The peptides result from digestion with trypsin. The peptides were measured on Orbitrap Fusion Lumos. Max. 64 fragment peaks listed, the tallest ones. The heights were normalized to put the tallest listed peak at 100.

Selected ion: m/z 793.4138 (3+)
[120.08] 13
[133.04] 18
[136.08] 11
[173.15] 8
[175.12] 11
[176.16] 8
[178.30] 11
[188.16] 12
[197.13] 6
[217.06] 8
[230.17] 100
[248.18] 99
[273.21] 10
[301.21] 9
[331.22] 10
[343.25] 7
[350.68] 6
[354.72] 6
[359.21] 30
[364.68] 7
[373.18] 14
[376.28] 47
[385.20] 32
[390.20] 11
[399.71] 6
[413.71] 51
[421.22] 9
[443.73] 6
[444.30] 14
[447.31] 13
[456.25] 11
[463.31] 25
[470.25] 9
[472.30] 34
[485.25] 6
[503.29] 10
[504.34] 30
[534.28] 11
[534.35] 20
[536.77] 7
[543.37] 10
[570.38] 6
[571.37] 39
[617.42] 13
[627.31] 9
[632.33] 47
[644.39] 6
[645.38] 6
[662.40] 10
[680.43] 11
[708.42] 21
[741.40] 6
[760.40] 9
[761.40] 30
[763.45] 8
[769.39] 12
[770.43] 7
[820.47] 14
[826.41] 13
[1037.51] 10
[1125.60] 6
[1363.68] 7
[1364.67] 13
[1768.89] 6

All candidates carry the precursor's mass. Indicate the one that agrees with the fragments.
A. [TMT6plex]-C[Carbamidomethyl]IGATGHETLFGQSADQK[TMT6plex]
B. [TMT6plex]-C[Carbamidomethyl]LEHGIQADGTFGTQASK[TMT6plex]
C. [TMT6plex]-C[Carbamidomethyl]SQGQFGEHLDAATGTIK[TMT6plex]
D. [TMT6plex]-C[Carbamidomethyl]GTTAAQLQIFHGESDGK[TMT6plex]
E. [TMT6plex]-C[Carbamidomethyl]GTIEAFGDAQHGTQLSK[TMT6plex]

[TMT6plex]-C[Carbamidomethyl]LEHGIQADGTFGTQASK[TMT6plex], listed as B.

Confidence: confident
Explained peaks:
* 230.17 = tag ion
* 413.71 = b5 2+
* 376.28 = y1
* 632.33 = b3
* 385.20 = b4 2+
* 463.31 = y2
* 534.35 = y3
* 133.04 = imm C(cam)
* 820.47 = y6
* 120.08 = imm F
* 826.41 = b5
* 769.39 = b4
* 390.20 = b1
* 534.28 = b7 2+
* 662.40 = y4
* 503.29 = b2
* 470.25 = b6 2+
* 627.31 = b9 2+
* 763.45 = y5
* 644.39 = y4-H2O
* 1125.60 = y9
* 645.38 = y4-NH3
* 741.40 = a4